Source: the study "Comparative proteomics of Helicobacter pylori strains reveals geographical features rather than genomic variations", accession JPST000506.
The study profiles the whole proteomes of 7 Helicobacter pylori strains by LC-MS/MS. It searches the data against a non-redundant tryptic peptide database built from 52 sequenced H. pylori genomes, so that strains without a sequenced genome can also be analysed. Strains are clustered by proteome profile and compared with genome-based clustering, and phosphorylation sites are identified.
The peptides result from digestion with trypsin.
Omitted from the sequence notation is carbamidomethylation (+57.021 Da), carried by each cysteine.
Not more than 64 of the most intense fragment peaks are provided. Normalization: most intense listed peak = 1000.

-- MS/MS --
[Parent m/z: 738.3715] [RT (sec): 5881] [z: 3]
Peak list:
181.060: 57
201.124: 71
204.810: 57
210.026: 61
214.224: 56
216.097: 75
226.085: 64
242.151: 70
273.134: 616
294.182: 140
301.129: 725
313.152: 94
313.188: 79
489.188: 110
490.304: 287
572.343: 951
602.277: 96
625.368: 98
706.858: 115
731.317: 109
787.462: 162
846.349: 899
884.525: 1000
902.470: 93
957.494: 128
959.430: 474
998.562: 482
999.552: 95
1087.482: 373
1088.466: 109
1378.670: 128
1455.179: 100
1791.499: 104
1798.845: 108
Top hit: HYGMLEDIQQNPSKPTNLK
Estimated confidence: 65%
Could also be: HYGMLEDIQQNPSKPTNIK - 35%
Peaks accounted for for the first candidate:
216.097 → internal-TN
242.151 → internal-IQ
273.134 → a2
301.129 → b2
313.152 → internal-PTN
313.188 → internal-PSK
489.188 → b4
572.343 → y5
602.277 → b5
731.317 → b6
787.462 → y7
846.349 → b7
884.525 → y8
959.430 → b8
998.562 → y9
1087.482 → b9